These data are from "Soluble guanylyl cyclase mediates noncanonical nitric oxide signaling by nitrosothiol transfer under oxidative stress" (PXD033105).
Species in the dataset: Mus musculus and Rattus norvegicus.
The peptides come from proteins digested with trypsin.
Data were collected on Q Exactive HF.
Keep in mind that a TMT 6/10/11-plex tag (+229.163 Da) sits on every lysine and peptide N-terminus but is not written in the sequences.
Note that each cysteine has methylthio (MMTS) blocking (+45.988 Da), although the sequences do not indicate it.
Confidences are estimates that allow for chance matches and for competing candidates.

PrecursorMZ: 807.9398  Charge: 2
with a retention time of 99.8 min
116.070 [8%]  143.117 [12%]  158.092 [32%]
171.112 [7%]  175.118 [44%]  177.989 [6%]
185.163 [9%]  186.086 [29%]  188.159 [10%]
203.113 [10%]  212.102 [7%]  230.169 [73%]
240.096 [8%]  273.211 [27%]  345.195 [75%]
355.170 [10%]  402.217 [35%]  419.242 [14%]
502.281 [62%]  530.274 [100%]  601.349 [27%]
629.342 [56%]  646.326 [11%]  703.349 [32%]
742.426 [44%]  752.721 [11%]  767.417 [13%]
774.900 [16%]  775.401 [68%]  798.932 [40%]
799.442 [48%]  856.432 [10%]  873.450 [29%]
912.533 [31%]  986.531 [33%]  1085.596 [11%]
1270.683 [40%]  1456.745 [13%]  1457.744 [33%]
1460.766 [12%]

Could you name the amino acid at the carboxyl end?
Arginine, R.

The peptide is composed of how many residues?
The peptide has 14 residues.

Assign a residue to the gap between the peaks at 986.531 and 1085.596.
That is a gap of 99.065, so it matches valine (V) (residue mass 99.068).

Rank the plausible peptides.
DGQVIGIGAGQQSR [99%]

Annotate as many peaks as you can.
143.117: int. IG-CO; 158.092: y1-NH3+; 171.112: int. IG; 175.118: y1+; 186.086: int. GQ; 230.169: whole tag; 345.195: b1+; 402.217: b2+; 502.281: a3+; 530.274: b3+; 601.349: a4+; 629.342: b4+; 646.326: y6+; 703.349: y7+; 742.426: b5+; 798.932: prec-H2O++; 799.442: b6+; 856.432: y9-NH3+; 873.450: y9+; 912.533: b7+; 986.531: y10+; 1085.596: y11+; 1270.683: y13+

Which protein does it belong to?
Bifunctional purine biosynthesis protein ATIC (Atic, Q9CWJ9, Mus musculus), residues 438 to 451 (other genes whose proteins hold it: 1).

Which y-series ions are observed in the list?
y1, y6, y7, y9, y10, y11 and y13.